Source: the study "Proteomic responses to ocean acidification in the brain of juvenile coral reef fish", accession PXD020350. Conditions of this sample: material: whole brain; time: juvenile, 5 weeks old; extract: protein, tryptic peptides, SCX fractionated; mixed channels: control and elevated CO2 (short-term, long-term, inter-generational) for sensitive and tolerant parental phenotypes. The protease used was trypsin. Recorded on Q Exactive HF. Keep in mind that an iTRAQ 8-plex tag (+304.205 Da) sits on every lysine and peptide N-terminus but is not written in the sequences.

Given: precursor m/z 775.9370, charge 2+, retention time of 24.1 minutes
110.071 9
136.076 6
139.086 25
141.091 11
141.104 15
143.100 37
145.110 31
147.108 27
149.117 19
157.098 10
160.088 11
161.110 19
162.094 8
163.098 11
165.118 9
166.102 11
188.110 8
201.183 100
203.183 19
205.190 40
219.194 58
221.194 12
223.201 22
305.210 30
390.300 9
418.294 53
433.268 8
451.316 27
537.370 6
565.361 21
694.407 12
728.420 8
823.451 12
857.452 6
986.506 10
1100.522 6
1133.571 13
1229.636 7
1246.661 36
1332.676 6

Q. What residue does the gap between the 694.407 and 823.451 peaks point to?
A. Difference 129.044, in line with glutamate (E) (residue mass 129.043).

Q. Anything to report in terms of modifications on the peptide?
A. No modifications to list.

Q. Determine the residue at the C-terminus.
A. Lysine, i.e. K.

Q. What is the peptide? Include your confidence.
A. {"LFEEYNK": 0.99}

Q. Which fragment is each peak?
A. imm Y (136.076), intact tag (305.210), a1 (390.300), b1 (418.294), y1 (451.316), a2 (537.370), b2 (565.361), b3 (694.407), y3 (728.420), b4 (823.451), y4 (857.452), b5 (986.506), y6 (1133.571)

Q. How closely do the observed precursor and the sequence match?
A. The m/z calculates to 775.9374, so the error is -0.5 ppm.

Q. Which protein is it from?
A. Dynactin 3 (p22) (A0A3Q1FXZ8), residues 152 to 158.